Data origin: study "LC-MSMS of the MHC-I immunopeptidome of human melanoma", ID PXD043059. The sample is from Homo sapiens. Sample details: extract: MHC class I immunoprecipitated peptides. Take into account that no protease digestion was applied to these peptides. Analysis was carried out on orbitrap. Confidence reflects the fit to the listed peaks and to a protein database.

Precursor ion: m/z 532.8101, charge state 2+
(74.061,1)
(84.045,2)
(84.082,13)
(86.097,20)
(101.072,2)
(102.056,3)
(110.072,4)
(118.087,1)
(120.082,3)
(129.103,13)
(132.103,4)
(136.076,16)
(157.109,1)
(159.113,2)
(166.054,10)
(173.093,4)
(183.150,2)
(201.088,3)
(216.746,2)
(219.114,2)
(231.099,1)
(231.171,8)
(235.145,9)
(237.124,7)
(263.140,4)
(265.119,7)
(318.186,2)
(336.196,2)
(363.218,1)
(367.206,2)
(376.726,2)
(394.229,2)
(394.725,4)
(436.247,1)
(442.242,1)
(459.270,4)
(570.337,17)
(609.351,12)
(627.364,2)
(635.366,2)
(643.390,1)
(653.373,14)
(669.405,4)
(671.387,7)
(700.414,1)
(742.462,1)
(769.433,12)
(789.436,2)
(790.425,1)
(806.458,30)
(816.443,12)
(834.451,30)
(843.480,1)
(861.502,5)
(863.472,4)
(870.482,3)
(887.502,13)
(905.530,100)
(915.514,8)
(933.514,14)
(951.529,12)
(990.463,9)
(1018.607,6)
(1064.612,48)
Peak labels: 905.530 is a8 | 1064.612 is precursor | 834.451 is b7 | 806.458 is a7 | 86.097 is imm. L/I | 570.337 is b5 | 136.076 is imm. Y | 933.514 is b8 | 653.373 is b6-H2O | 84.082 is imm. K-NH3 | 816.443 is b7-H2O | 915.514 is b8-H2O | 231.171 is y2 | 671.387 is b6 | 132.103 is y1 | 336.196 is b6++ | 367.206 is b3-H2O | 442.242 is b4 | 74.061 is imm. T | 643.390 is a6
Suggested sequence: RIDGKTYVI - 99%
Modifications: none; Chemical formula: C48H81N13O14; Calculated mass: 1063.6026 Da; Matched intensity: 64%; Bond coverage: 5 of 8; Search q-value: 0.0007; Organism: Homo sapiens; Measured neutral mass: 1063.606 Da